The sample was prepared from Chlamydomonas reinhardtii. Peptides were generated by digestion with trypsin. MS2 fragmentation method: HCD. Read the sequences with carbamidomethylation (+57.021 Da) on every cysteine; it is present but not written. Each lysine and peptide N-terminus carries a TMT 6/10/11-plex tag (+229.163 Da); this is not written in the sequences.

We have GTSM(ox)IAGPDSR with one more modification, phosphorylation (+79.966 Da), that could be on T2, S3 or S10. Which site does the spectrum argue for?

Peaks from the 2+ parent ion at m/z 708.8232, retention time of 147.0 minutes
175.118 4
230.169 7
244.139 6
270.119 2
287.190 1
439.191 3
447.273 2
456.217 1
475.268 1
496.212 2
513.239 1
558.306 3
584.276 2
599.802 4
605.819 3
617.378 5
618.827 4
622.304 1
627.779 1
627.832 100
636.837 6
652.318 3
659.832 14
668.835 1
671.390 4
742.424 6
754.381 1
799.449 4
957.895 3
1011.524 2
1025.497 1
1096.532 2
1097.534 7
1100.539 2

The evidence from b3 at 475.268 and b4 at 622.304 fits S10 and not S3. The evidence from b3 at 475.268 and b4 at 622.304 fits S10 and not T2. Position of the modification: S10. Written out: GTSM(ox)IAGPDS(ph)R.

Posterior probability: 0.99
Peak annotations: y1 at 175.118 | whole tag at 230.169 | y2-98 at 244.139 | b1 at 287.190 | a3 at 447.273 | y4-98 at 456.217 | b3 at 475.268 | y5-98 at 513.239 | b4-64 at 558.306 | y6-98 at 584.276 | b4 at 622.304 | precursor-98(2+) at 659.832 | b5-64 at 671.390 | b6-64 at 742.424 | b7-64 at 799.449 | b9-64 at 1011.524